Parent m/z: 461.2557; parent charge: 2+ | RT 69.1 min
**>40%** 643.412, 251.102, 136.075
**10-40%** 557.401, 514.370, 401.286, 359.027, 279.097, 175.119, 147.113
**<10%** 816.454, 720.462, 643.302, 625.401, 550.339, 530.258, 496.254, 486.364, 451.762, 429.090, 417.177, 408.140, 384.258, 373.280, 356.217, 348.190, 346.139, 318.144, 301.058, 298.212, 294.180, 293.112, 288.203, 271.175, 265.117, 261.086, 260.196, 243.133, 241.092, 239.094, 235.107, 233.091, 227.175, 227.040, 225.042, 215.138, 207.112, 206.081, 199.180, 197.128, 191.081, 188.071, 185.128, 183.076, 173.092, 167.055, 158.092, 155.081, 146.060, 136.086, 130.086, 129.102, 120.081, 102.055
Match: DYEIIIR [99%]
PTMs: none; Theoretical neutral mass: 920.4967 Da; Error: +0.1 ppm; Matched intensity: 65%; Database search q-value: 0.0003; From protein: Biotin carboxyl carrier protein of acetyl-CoA carboxylase (AXG93_3932s1090, A0A176VKB0); Species: Marchantia polymorpha
Marked peaks: 175.119 y1 | 288.203 y2 | 401.286 y3 | 514.370 y4 | 643.412 y5 | 279.097 b2 | 408.140 b3 | 158.092 y1-NH3 | 271.175 y2-NH3 | 384.258 y3-NH3 | 625.401 y5-H2O | 261.086 b2-H2O | 251.102 a2 | 199.180 internal II-CO | 215.138 internal EI-CO | 227.175 internal II | 243.133 internal EI | 265.117 internal YE-CO | 293.112 internal YE | 356.217 internal EII | 102.055 immonium E | 136.075 immonium Y

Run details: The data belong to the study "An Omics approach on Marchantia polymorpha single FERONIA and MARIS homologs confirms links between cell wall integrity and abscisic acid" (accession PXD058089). This one is from Marchantia polymorpha. The sample: run type: fraction series; material: thallus with rhizoids; pooled conditions: Tak-1, Tak-2, Mpfer-1, Mpmri-1; extract: strong cation exchange fractionation; fraction: SCX fraction 6. Protease: trypsin. Acquisition details: instrument Q Exactive Plus, fragmentation HCD.